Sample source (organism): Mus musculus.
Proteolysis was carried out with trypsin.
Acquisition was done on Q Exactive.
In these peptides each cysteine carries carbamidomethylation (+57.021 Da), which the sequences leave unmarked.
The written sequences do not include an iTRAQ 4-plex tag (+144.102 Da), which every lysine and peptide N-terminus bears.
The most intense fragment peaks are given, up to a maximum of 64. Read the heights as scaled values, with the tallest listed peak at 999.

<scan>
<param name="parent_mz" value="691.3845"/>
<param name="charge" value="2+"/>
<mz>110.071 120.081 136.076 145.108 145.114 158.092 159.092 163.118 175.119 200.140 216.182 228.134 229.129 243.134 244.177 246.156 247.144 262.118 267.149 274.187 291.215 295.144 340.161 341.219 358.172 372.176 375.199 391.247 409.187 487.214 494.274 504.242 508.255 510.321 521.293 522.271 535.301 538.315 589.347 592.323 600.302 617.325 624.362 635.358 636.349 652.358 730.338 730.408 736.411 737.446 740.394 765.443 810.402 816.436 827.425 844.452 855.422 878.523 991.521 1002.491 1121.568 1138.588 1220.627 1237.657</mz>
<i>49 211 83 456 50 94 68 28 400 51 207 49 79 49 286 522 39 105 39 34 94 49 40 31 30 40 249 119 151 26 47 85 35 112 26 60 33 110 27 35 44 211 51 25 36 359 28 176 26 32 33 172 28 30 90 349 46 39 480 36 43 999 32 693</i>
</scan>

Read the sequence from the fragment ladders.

Taking the precursor at m/z 691.3845 with its charge of 2+, we get a neutral mass of 1380.754 Da.

y-ion ladder, read starting at the C-terminus, from H2O plus a proton (19.018):
y1 175.119: +156.101 = R
y2 246.156: +71.037 = A
y3 375.199: +129.043 = E
y4 504.242: +129.043 = E
y5 617.325: +113.083 = L/I
y6 730.408: +113.083 = L/I
y7 844.452: +114.044 = N
y8 991.521: +147.069 = F
y9 1138.588: +147.067 = F
Delta (MH+ - last y): 243.17 = V with the terminal +144.10

With a proton (1.007) as the starting point, the b ladder from the N-terminus reads:
b1 244.177: +243.170 = V with the terminal +144.10
b2 391.247: +147.070 = F
b3 538.315: +147.068 = F
b4 652.358: +114.043 = N
b5 765.443: +113.085 = L/I
b6 878.523: +113.080 = L/I

Matched peptide: VFFNILEEAR. Calculated mass: 1380.752 Da. These steps cannot tell L from I.

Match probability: 99%
Peak identities:
m/z 120.081: Imm-F
m/z 145.108: whole tag
m/z 158.092: y1-NH3
m/z 175.119: y1
m/z 200.140: internal NI-CO
m/z 216.182: a1
m/z 228.134: internal NI
m/z 229.129: y2-NH3
m/z 243.134: internal LE
m/z 244.177: b1
m/z 246.156: y2
m/z 262.118: internal FN
m/z 267.149: internal FF-CO
m/z 295.144: internal FF
m/z 341.219: internal NIL
m/z 358.172: y3-NH3
m/z 372.176: internal LEE
m/z 375.199: y3
m/z 391.247: b2
m/z 409.187: internal FFN
m/z 487.214: y4-NH3
m/z 504.242: y4
m/z 510.321: a3
m/z 522.271: internal FFNI
m/z 538.315: b3
m/z 600.302: y5-NH3
m/z 617.325: y5
m/z 624.362: a4
m/z 652.358: b4
m/z 730.408: y6
m/z 737.446: a5
m/z 765.443: b5
m/z 827.425: y7-NH3
m/z 844.452: y7
m/z 878.523: b6
m/z 991.521: y8
m/z 1121.568: y9-NH3
m/z 1138.588: y9